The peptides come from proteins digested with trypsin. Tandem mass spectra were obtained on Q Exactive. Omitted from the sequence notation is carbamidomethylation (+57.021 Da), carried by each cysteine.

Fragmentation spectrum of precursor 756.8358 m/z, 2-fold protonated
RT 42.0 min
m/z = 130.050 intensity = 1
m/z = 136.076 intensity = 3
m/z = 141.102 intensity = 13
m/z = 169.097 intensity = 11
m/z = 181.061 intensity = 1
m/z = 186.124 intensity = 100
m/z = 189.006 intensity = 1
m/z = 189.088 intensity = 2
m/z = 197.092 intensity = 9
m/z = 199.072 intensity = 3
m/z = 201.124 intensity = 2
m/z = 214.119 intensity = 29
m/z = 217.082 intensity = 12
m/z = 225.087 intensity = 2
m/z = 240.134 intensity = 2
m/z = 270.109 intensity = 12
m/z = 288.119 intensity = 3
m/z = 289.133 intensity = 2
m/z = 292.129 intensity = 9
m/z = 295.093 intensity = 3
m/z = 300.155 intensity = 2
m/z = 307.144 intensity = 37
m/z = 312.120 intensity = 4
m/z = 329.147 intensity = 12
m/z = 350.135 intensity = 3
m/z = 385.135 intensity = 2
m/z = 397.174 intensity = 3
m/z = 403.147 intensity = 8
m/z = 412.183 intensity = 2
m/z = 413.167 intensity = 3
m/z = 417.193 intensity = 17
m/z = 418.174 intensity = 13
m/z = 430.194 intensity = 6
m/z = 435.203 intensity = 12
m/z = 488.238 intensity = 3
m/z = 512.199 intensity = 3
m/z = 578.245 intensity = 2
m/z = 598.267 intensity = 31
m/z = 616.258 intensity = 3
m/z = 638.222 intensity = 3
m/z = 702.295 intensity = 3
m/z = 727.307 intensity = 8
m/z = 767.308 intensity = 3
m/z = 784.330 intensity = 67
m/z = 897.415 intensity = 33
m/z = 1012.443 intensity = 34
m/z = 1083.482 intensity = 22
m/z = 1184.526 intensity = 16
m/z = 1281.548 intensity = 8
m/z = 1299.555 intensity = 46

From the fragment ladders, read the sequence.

Neutral mass 1511.657 Da (precursor m/z 756.8358, 2+).

y ladder, read from the C-terminal end, beginning with water plus a proton (19.018):
y2 307.144: +288.126 = a gap (could be C(+57.02) + K, in either order)
y3 435.203: +128.059 = Q
y4 598.267: +163.064 = Y
y5 727.307: +129.040 = E
y6 784.330: +57.023 = G
y7 897.415: +113.085 = L/I
y8 1012.443: +115.028 = D
y9 1083.482: +71.039 = A
y10 1184.526: +101.044 = T
y11 1299.555: +115.029 = D
From the last y ion up to MH+: 213.11 = a gap (could be G + R, or N + V, in either order)

From the N-terminus, the b series, with one proton (1.007) as its origin:
b2 214.119: +213.112 = a gap (could be G + R, or N + V, in either order)
b3 329.147: +115.028 = D
b4 430.194: +101.047 = T
b? 616.258: +186.064 = a gap (could be W, or A + D, or E + G, in either order)

These steps get as far as <213.112>DTADLGEYQ<288.126>, leaving the gaps open. Mass does not tell L from I, so L stands for either.

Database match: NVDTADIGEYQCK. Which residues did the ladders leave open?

- NV: calculated 213.111, observed 213.112
- C[Carbamidomethyl]K: calculated 288.126, observed 288.126
The whole peptide comes to 1511.656 Da, against 1511.657 measured.

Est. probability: 99%
Explained peaks: 186.124: a(2); 784.330: y(6); 1299.555: y(11); 307.144: y(2); 1012.443: y(8); 897.415: y(7); 598.267: y(4); 214.119: b(2); 1083.482: y(9); 417.193: y(3)-H2O; 1184.526: y(10); 418.174: y(3)-NH3; 435.203: y(3); 270.109: int DTA-H2O; 329.147: b(3); 217.082: int DT; 197.092: b(2)-NH3; 292.129: int YQ; 403.147: int DTAD; 1281.548: y(11)-H2O; 727.307: y(5); 430.194: b(4); 312.120: b(3)-NH3; 413.167: b(4)-NH3; 288.119: int DTA; 199.072: int DT-H2O; 350.135: int GEY; 616.258: b(6); 767.308: y(6)-NH3; 136.076: imm Y; 189.088: int DT-CO; 300.155: int ADI; 412.183: b(4)-H2O; 289.133: y(2)-H2O